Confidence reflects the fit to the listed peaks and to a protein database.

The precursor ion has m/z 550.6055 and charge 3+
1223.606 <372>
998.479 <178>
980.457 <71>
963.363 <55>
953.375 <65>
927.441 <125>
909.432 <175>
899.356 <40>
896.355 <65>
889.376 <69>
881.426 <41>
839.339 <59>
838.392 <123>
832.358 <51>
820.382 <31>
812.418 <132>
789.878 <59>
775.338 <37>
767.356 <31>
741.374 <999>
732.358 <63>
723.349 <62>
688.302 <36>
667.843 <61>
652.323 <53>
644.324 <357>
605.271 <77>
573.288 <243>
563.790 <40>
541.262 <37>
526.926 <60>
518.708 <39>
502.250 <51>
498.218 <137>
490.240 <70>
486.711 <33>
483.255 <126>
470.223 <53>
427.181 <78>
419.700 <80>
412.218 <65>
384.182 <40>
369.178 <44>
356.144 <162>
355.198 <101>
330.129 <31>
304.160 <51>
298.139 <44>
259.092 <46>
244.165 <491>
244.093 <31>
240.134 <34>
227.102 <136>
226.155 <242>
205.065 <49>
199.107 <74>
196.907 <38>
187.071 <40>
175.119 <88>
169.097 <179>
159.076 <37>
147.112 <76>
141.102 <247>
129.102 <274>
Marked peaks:
129.102 → y1-H2O
141.102 → a2
147.112 → y1
159.076 → AD-CO internal
169.097 → b2
187.071 → AD internal
199.107 → PE-CO internal
226.155 → y2-H2O
227.102 → PE internal
240.134 → APA internal
244.165 → y2
259.092 → EE internal
298.139 → b3
330.129 → AEE internal
355.198 → y3-H2O
356.144 → PEE internal
369.178 → PAAE internal
412.218 → PKAD internal
419.700 → b8++
427.181 → b4
483.255 → PKADA internal
498.218 → PAAEE internal
502.250 → y4
526.926 → y15+++
563.790 → y11++
573.288 → y5
644.324 → y6
652.323 → b6
732.358 → y14-H2O++
741.374 → y7
789.878 → y15++
812.418 → y8
820.382 → b8-H2O
838.392 → b8
909.432 → b9
927.441 → y9
980.457 → y10-H2O
998.479 → y10
Call: APEEPKADAPAAEEPK
Confidence: 0.99
Next best: none
Modified residues: none; Monoisotopic mass: 1648.7944 Da; Mass error: +0.1 ppm; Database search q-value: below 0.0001; Taxon: Sordaria macrospora; Observed mass: 1648.795 Da; Peptide ends: one end was not made by the enzyme

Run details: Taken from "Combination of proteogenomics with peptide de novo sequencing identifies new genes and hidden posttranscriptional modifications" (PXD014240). The sample was obtained from Sordaria macrospora. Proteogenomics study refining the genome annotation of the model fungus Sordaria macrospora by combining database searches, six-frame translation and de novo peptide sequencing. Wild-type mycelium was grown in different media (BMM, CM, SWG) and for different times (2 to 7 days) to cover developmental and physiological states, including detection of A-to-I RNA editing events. Sample details: strain: R19027 (wild type); genotype: wild type; genome: PRJNA391581; material: mycelium; time: 7 days; medium: BMM liquid medium; method: trypsin digestion, pH 8. Digestion of the proteins employed trypsin.